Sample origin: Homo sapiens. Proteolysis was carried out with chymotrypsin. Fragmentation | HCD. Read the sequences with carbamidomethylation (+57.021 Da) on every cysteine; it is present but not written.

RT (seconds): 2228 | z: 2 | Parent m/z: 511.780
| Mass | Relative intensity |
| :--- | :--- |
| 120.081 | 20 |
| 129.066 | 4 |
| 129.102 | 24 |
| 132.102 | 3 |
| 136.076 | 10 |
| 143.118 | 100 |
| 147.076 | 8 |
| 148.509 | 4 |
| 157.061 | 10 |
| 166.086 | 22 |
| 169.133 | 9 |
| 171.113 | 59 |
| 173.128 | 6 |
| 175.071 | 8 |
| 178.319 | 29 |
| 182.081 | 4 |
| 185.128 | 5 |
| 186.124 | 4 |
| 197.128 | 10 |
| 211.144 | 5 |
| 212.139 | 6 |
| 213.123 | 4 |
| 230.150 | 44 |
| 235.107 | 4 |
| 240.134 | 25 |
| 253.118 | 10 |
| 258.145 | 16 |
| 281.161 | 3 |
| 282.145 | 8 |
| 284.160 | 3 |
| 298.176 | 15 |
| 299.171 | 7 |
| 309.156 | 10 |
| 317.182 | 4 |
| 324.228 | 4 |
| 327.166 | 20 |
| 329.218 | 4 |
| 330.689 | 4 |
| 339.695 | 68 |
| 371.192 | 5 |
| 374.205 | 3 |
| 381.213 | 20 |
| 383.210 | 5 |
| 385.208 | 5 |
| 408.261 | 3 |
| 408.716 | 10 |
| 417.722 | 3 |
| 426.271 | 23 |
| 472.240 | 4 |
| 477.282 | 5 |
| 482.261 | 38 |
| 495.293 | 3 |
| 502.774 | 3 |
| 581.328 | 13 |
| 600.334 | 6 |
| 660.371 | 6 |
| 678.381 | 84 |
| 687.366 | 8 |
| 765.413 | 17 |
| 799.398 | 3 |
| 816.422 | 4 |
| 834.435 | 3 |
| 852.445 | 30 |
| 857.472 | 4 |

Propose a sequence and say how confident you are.
GLSSPVTKSF (confidence 99%)

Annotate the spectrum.
immonium F at 120.08; a2 at 143.12; SS-28 internal at 147.08; SS-18 internal at 157.06; y1 at 166.09; PV-28 internal at 169.13; b2 at 171.11; SS internal at 175.07; PV internal at 197.13; a3 at 230.15; y2-18 at 235.11; b3-18 at 240.13; y2 at 253.12; b3 at 258.15; SPV internal at 284.16; PVT internal at 298.18; TKS-18 internal at 299.17; TKS internal at 317.18; b4-18 at 327.17; VTK internal at 329.22; y6-18(2+) at 330.69; y6(2+) at 339.70; SSPV internal at 371.19; y7-18(2+) at 374.21; y3 at 381.21; y7(2+) at 383.21; LSSP internal at 385.21; y8-18(2+) at 417.72; PVTK internal at 426.27; y4 at 482.26; p-18(2+) at 502.77; y5 at 581.33; y6-18 at 660.37; y6 at 678.38; y7 at 765.41; y8-18 at 834.44; y8 at 852.45; b9 at 857.47

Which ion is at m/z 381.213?
mz=381.213; ion=y3; description=the last 3 residues (KSF), charge 1+